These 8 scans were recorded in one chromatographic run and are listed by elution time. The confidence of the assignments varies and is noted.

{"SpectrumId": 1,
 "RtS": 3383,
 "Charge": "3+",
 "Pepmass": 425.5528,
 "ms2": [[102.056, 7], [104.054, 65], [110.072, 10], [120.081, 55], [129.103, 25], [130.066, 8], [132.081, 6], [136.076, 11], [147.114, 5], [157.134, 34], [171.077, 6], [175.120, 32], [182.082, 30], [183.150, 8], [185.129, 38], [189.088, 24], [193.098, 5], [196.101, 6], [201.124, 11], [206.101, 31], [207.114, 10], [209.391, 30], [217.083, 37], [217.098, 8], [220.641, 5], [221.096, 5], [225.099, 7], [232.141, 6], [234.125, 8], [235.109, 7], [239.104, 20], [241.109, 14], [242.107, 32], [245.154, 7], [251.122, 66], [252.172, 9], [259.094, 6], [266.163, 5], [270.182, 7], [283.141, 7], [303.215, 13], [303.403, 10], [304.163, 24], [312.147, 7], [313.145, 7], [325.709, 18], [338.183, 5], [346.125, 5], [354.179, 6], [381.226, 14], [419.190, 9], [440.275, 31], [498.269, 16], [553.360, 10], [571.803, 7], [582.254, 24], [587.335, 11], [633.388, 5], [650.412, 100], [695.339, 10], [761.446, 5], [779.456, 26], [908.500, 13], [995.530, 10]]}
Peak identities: y1 +R (175.12) | y2 +K (303.22) | y3 +H (440.28) | y3²⁺ (220.64) | y4 +I (553.36) | y5 +P (650.41) | y5²⁺ (325.71) | y6 +E (779.46) | y7 +E (908.50) | y8 +S (995.53) | y8²⁺ (498.27) | y9²⁺ +F (571.80) | y5-NH3 (633.39) | y6-H2O (761.45) | y6-H2O²⁺ (381.23) | a2 (251.12) | internal-SE-CO (189.09) | internal-FS-CO (207.11) | internal-SE (217.08) | internal-FS-H2O (217.10) | internal-FS (235.11) | internal-EE (259.09) | internal-HK (266.16) | internal-SEE (346.13) | immonium E (102.06) | immonium M (104.05) | immonium H (110.07) | immonium F (120.08)
First choice: MFSEEPIHKR via the M+1 peak [0.99]
Measured neutral mass: 1273.637 Da (M+1 peak)

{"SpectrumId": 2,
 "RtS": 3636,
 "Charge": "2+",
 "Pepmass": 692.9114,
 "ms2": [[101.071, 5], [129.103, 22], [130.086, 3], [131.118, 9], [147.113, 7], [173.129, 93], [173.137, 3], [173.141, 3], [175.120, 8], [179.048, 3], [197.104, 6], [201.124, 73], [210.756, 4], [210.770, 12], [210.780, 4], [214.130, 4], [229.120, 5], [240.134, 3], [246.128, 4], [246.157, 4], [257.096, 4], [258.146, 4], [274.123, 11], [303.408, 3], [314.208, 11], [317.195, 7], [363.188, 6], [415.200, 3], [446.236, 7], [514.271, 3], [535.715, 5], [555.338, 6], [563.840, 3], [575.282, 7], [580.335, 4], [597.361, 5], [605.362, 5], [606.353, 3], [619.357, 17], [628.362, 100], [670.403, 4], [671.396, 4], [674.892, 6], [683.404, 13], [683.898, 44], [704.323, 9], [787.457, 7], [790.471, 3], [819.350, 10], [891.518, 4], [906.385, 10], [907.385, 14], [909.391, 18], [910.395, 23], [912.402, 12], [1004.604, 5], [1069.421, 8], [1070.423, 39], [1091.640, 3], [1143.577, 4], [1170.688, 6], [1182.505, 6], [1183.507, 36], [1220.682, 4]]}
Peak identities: y1 +K (147.11) | y3 +SE (363.19) | y7 (787.46) | y10 +LNR (1170.69) | b2 +GR (214.13) | b5 +LNR (597.36) | b11²⁺ (619.36) | y1-H2O (129.10) | y1-NH3 (130.09) | y2-H2O (258.15) | b2-NH3 (197.10) | b5-NH3 (580.34) | b7-NH3 (790.47) | b8-NH3 (891.52) | b9-NH3 (1004.60) | b10-NH3 (1091.64) | b11-NH3 (1220.68) | parent-H2O²⁺ (683.40) | parent-NH3²⁺ (683.90)
First choice: GRLNRPLTLSEK via the M+1 peak [0.80]
Measured neutral mass: 1383.808 Da (M+1 peak)

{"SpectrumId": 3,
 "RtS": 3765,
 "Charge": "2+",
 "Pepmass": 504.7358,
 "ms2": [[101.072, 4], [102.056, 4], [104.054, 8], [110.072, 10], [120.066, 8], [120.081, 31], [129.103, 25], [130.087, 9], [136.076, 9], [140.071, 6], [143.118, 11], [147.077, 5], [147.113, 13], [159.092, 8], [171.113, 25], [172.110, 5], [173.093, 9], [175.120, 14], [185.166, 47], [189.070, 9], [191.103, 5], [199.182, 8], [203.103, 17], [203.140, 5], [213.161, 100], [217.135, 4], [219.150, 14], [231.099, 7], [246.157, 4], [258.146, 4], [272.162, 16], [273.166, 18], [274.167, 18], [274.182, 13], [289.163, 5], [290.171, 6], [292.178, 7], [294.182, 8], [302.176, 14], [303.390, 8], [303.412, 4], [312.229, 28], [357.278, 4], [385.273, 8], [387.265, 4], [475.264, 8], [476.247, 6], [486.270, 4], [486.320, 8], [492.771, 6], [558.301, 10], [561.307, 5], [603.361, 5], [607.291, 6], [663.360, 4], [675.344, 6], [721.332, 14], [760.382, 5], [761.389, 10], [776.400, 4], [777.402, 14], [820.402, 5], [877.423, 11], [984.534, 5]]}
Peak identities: y1 +R (175.12) | y2 +A (246.16) | y4 +ET (476.25) | y5 +M (607.29) | y6 +N (721.33) | y7 +V (820.40) | y8 +G (877.42) | b2 +MG (189.07) | immonium E (102.06) | immonium M (104.05)
First choice: MGVNMETAR [0.90]
Precursor error: +4.2 ppm
Measured neutral mass: 1007.457 Da

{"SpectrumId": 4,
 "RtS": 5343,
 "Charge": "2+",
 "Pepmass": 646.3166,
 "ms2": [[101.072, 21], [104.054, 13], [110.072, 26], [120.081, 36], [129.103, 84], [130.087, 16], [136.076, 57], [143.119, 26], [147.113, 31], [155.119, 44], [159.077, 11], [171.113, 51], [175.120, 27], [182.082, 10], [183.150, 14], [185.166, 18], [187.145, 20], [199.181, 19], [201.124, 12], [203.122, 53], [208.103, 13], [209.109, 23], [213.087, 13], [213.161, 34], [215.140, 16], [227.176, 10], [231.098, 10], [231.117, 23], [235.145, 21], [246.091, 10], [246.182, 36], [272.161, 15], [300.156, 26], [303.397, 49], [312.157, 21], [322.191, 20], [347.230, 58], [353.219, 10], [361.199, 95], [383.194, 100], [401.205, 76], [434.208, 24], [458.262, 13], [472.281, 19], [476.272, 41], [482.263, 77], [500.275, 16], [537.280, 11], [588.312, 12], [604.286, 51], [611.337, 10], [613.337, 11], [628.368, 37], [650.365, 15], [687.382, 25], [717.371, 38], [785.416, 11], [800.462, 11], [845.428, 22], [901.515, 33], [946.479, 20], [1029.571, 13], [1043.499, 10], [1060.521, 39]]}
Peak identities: y1 +R (175.12) | y2 +W (361.20) | y5 +GAD (604.29) | y6 +L (717.37) | y7 +Q (845.43) | y8 +T (946.48) | y9 +N (1060.52) | b2 +VM (231.12) | y9-NH3 (1043.50) | a2 (203.12) | immonium Q (101.07) | immonium M (104.05)
First choice: VMNTQLGADWR via the M+1 peak [0.90]
Measured neutral mass: 1290.619 Da (M+1 peak)

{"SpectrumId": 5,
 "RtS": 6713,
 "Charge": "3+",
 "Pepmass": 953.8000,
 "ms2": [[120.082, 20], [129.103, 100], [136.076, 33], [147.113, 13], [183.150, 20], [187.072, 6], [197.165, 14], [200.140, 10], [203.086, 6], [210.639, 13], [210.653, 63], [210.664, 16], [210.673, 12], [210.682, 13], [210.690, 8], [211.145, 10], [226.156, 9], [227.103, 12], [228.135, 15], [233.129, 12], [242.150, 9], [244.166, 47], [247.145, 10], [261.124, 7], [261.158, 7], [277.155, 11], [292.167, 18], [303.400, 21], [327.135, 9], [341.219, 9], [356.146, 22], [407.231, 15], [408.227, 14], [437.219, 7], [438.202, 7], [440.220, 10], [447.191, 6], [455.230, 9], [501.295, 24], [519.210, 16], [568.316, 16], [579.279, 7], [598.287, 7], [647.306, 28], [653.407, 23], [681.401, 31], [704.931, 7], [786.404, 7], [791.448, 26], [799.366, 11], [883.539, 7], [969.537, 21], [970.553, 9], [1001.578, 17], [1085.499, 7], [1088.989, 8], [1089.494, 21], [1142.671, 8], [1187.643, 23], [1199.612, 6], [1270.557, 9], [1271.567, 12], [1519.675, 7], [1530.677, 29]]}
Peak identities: y1 +K (147.11) | y2 +P (244.17) | y3 +Y (407.23) | y5 +GD (579.28) | y7 +GY (799.37) | y12 (1270.56) | y14 +PY (1530.68) | y19²⁺ (1088.99) | b2 +KY (292.17) | b3 +Y (455.23) | b4 +L (568.32) | b5 +L (681.40) | b9 (1199.61) | y1-H2O (129.10) | y2-H2O (226.16) | b3-H2O (437.22) | b3-NH3 (438.20) | a5 (653.41) | internal-GLG (228.14) | internal-PEE (356.15) | internal-YYL (440.22) | internal-PYAD (447.19) | internal-PEEY (519.21) | internal-PEEYK (647.31) | immonium Y (136.08) | y19²⁺ 13C (1089.49) | y12 13C (1271.57)
First choice: KYYLLPEEYKPYADDGLGYGDYPK via the M+2 peak [0.99]
Measured neutral mass: 2858.378 Da (M+2 peak)

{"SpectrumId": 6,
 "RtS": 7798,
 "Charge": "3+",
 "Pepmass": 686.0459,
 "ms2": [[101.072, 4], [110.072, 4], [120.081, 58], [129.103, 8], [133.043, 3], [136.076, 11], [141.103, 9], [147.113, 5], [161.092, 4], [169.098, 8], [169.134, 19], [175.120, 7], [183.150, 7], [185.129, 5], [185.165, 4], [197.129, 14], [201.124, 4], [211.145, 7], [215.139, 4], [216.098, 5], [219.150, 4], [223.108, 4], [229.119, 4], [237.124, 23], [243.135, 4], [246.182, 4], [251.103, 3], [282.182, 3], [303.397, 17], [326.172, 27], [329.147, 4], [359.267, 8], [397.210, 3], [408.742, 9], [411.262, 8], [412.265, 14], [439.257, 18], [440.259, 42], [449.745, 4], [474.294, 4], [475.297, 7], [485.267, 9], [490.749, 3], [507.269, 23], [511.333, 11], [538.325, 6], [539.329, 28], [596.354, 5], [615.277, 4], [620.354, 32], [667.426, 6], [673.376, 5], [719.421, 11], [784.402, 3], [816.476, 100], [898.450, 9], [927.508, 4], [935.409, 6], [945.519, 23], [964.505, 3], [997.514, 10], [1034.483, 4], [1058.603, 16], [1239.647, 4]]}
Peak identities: y1 +R (175.12) | y4 +GFQ (507.27) | y5 +L (620.35) | y6 +V (719.42) | y7 +P (816.48) | y7²⁺ (408.74) | y8 +E (945.52) | y9 +L (1058.60) | b2 +AP (169.10) | b3 +L (282.18) | b4 +D (397.21) | b7 +KVC(cam) (784.40) | b8 +N (898.45) | b9 +V (997.51) | b11 +LE (1239.65) | y8-H2O (927.51) | b9-NH3²⁺ (490.75) | a2 (141.10) | internal-PV-CO (169.13) | internal-PL-CO (183.15) | internal-PV (197.13) | internal-LD-CO (201.12) | internal-PL (211.15) | internal-LE-CO (215.14) | internal-LD (229.12) | internal-LE (243.14) | internal-PLD (326.17) | internal-VLEP (439.26) | immonium Q (101.07) | immonium F (120.08) | immonium C(cam) (133.04)
First choice: APLDKVC(cam)NVLEPVLGFQR via the M+1 peak [0.99]
Measured neutral mass: 2055.116 Da (M+1 peak)

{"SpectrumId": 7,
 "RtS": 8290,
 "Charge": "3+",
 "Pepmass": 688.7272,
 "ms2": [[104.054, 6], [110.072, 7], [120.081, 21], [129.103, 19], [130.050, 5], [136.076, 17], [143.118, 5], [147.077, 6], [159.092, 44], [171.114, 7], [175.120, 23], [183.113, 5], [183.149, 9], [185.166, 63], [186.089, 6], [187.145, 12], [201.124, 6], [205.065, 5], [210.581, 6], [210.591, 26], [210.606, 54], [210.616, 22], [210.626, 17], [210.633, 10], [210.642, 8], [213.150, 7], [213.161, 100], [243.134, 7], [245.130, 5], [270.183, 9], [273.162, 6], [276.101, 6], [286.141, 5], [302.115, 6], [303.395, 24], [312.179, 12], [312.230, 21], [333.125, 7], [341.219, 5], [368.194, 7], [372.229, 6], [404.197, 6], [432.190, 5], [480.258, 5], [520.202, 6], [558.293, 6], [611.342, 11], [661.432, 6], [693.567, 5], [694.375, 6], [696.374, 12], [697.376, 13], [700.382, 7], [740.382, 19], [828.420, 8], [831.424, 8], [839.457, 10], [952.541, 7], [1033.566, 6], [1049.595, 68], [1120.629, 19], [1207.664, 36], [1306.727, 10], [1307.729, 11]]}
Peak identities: y1 +R (175.12) | y2 +H (312.18) | y4 +WL (611.34) | y5 +E (740.38) | y6 +V (839.46) | y7 +L (952.54) | y8 +P (1049.60) | y9 +A (1120.63) | y10 +S (1207.66) | y11 +V (1306.73) | b2 +VL (213.16) | b3 +V (312.23) | a2 (185.17) | internal-LG-CO (143.12) | internal-LG (171.11) | internal-GAG (186.09) | internal-GM(ox) (205.07) | internal-VLG (270.18) | internal-AGM(ox) (276.10) | internal-GAGM(ox) (333.13) | internal-VLGA (341.22) | immonium M (104.05) | immonium H (110.07) | immonium W (159.09) | y11 13C (1307.73)
First choice: VLVLGAGM(ox)VSAPLVEWLHR via the M+1 peak [0.99]
Measured neutral mass: 2063.160 Da (M+1 peak)

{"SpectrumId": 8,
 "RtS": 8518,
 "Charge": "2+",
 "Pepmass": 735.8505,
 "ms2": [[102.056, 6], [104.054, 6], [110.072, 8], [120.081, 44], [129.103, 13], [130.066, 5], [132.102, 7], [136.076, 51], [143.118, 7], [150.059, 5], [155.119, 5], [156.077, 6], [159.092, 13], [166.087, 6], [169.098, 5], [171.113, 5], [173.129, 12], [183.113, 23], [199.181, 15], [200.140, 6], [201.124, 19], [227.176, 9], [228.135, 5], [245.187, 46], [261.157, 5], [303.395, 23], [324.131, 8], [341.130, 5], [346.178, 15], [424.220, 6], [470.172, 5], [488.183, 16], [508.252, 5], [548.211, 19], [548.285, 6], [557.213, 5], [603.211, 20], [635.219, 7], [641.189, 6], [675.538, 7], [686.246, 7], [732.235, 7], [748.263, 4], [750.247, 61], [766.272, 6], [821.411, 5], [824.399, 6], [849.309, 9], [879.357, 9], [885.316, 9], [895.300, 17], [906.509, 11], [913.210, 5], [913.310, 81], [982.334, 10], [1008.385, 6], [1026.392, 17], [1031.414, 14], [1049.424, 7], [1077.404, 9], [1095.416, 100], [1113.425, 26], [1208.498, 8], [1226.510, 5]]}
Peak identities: y1 +L (132.10) | y2 +I (245.19) | b5 (635.22) | b6 +D (750.25) | b7 +Y (913.31) | b8 +L (1026.39) | b9 +S (1113.43) | b10 +L (1226.51) | y2-H2O (227.18) | b3-CH4SO (341.13) | b6-CH4SO (686.25) | b6-H2O (732.24) | b7-CH4SO (849.31) | b7-H2O (895.30) | b8-H2O (1008.39) | b9-CH4SO (1049.42) | b9-H2O (1095.42) | b10-H2O (1208.50) | a7 (885.32) | internal-LS-CO (173.13) | internal-LS-H2O (183.11) | internal-LS (201.12) | internal-PC(cam)TE (488.18) | internal-PC(cam)TED (603.21) | internal-PC(cam)TEDY (766.27) | immonium E (102.06) | immonium M (104.05) | immonium Y (136.08)
First choice: M(ox)PC(cam)TEDYLSLIL [0.99]
Precursor error: +5.6 ppm
Measured neutral mass: 1469.686 Da

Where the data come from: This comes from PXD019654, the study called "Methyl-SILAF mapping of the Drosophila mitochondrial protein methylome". The specimen is from Drosophila melanogaster. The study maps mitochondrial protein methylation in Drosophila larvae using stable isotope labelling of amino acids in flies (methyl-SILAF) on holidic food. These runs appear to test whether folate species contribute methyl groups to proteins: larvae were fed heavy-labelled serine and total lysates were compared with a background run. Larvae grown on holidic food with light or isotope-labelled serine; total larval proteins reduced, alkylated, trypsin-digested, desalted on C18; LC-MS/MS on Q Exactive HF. For digestion, trypsin was used. The fragmentation method was HCD.